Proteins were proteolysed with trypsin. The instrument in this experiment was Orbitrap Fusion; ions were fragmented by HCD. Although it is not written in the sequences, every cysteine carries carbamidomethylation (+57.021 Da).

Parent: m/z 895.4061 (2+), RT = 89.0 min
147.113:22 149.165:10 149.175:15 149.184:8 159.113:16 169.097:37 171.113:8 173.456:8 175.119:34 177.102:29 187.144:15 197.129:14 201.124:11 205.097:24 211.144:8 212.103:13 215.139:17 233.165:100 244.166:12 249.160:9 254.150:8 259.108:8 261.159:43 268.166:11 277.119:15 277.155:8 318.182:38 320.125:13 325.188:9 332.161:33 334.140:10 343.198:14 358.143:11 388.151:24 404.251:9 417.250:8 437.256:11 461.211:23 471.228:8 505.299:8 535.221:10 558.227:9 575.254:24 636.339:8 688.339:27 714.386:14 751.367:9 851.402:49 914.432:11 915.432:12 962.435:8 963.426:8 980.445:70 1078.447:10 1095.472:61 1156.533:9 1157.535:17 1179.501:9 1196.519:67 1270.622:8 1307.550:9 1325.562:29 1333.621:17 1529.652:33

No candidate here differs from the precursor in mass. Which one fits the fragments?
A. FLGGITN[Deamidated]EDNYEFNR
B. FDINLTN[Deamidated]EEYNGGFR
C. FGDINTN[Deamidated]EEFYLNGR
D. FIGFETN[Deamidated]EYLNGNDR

Answer: D (FIGFETN[Deamidated]EYLNGNDR). The number of matched b and y ions is 4 for A, 1 for B, 3 for C and 12 for D.

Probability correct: 99%
Peak identities:
  171.11 int(IG)
  175.12 y1
  177.10 int(GF-CO)
  205.10 int(GF)
  233.17 a2
  249.16 int(YL-CO)
  259.11 int(FE-H2O)
  261.16 b2
  277.12 int(FE)
  277.16 int(YL)
  318.18 b3
  334.14 int(GFE)
  461.21 y4
  558.23 y5-NH3
  575.25 y5
  688.34 y6
  851.40 y7
  962.44 y8-H2O
  963.43 y8-NH3
  980.45 y8
  1078.45 y9-NH3
  1095.47 y9
  1179.50 y10-NH3
  1196.52 y10
  1307.55 y11-H2O
  1325.56 y11
  1529.65 y13